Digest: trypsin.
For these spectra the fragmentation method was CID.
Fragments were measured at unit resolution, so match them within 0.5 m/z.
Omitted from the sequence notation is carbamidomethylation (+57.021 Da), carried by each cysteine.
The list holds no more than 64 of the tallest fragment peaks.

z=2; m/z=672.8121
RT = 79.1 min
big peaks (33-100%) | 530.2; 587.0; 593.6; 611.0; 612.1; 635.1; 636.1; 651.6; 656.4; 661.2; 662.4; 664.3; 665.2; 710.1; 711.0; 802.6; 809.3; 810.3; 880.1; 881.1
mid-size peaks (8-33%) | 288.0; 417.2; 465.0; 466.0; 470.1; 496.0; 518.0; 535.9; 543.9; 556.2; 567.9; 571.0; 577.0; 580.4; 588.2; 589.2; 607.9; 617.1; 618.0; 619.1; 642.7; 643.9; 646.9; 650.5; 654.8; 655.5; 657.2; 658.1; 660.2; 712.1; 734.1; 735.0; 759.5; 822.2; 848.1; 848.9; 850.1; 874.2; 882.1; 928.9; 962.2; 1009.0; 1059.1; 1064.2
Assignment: N[Deamidated]GYEAVVDMFAK (95%)
Modifications: deamidation on N1
Molecular formula: C60H89N13O20S
Calculated monoisotopic mass: 1343.6068 Da
Precursor mass error: +2.2 ppm
Backbone bonds with an ion: 6 of 11
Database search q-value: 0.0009
Precursor neutral mass: 1343.610 Da
Residues the ladder does not order: N1-G2, Y3-E4, M9-K12
Assigned peaks: 710.1 [y6], 587.0 [y10 2+], 635.1 [b6], 611.0 [y5], 711.0 [y6 13C], 809.3 [y7], 880.1 [y8], 810.3 [y7 13C], 636.1 [b6 13C], 535.9 [b5], 734.1 [b7], 617.1 [b6-H2O], 465.0 [b4], 518.0 [b5-H2O], 962.2 [b9-H2O], 735.0 [b7 13C], 496.0 [y4]